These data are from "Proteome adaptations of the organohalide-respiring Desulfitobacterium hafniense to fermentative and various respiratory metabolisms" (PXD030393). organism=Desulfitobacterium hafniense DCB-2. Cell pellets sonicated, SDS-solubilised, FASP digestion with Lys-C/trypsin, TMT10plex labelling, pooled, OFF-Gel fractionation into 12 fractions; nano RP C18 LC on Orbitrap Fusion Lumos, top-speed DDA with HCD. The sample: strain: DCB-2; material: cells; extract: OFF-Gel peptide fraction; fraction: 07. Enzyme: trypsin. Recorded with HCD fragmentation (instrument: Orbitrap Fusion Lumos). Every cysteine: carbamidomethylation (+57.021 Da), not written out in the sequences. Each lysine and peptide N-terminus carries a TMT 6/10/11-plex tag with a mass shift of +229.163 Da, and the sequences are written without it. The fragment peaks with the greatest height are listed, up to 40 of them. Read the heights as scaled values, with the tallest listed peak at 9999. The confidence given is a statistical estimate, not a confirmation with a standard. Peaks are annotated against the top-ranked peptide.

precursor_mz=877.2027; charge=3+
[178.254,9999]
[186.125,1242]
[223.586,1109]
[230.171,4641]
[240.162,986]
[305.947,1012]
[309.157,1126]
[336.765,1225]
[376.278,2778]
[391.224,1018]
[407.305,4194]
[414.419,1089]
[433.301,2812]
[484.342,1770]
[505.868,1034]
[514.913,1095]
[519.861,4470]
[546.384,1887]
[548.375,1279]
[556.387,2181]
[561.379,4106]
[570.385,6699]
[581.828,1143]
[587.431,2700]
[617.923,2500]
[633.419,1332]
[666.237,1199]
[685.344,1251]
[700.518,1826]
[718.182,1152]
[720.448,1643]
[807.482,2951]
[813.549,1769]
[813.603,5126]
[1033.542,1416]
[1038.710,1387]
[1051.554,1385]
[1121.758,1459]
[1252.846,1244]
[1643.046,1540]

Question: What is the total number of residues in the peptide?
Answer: It has 19 residues.

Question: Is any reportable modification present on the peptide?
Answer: None.

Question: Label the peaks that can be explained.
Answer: 376.28: y1 +K; 433.30: y2 +G; 546.38: y3 +L; 633.42: y4 +S; 720.45: y5 +S; 807.48: y6 +S; 1051.55: y8 +ED; 587.43: b1 +K; 700.52: b2 +I; 813.60: b3 +L; 407.31: b3^2; 484.34: b5^2 +PG; 1038.71: b6 +A; 519.86: b6^2; 570.39: b7^2 +T; 1252.85: b8 +L; 1033.54: y8-H2O; 1121.76: b7-H2O; 561.38: b7-H2O^2; 617.92: b8-H2O^2; 230.17: tag ion

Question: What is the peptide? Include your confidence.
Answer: KILPGATLINVEDSSSLGK (very high)

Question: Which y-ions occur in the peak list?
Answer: y1, y2, y3, y4, y5, y6 and y8.

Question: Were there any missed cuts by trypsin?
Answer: 1, C-terminal to K1.

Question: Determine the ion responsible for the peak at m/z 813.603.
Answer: The ion b3 gives the peak at m/z 813.603; it corresponds to the first 3 residues (KIL), charge 1+.